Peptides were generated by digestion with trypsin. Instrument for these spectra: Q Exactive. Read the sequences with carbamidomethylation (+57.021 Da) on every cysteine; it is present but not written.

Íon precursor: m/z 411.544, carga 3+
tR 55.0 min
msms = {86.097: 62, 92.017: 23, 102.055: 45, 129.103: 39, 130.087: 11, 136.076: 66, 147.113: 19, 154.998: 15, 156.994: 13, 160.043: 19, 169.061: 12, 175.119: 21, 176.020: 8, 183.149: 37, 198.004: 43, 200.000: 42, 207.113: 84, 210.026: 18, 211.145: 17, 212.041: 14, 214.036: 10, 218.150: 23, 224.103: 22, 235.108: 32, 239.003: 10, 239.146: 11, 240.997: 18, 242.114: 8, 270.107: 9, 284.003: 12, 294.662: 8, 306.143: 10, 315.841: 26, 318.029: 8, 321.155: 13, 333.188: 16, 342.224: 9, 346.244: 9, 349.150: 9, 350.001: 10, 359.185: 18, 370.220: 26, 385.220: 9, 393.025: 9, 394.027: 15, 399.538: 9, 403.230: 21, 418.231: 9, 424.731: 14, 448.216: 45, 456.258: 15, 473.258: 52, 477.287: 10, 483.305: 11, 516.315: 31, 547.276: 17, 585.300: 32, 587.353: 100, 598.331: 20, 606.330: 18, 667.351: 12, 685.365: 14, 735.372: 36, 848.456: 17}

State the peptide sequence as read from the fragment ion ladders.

Neutral precursor mass: 1231.610 Da, from m/z 411.544 at charge 3+.

y ladder from the C-terminus, baseline water + proton = 19.018:
y1 147.113: +128.095 = K
y2 218.150: +71.037 = A
y3 346.244: +128.094 = K
y4 477.287: +131.043 = M
y5 606.330: +129.043 = E
y6 735.372: +129.042 = E
y7 848.456: +113.084 = L/I
MH+ exceeds the last y ion by 384.16, corresponding to an unassigned stretch

Together the steps give <384.16>LEEMKAK, with each open stretch written as its mass. I and L are not distinguished.

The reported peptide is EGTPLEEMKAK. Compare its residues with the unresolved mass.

384.16: EGTP, 384.164 by calculation
Calculated mass 1231.612 Da; observed 1231.610 Da.

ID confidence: 0.99
Matched peaks: 86.097 imm(L/I), 473.258 y(8)²⁺, 102.055 a(1), 129.103 y(1)-H2O, 735.372 y(6), 315.841 y(8)³⁺, 218.150 y(2), 147.113 y(1), 359.185 y(6)-H2O²⁺, 606.330 y(5), 848.456 y(7), 424.731 y(7)²⁺, 169.061 b(2)-H2O, 130.087 y(1)-NH3, 239.146 y(4)²⁺, 477.287 y(4), 270.107 b(3)-H2O, 346.244 y(3), 294.662 y(5)-H2O²⁺
Likely also present: RGGVIDSVDASR [z=3] - 175.119 y(1), 333.188 y(3), 370.220 b(4), 448.216 y(4), 483.305 b(5), 598.331 b(6), 685.365 b(7)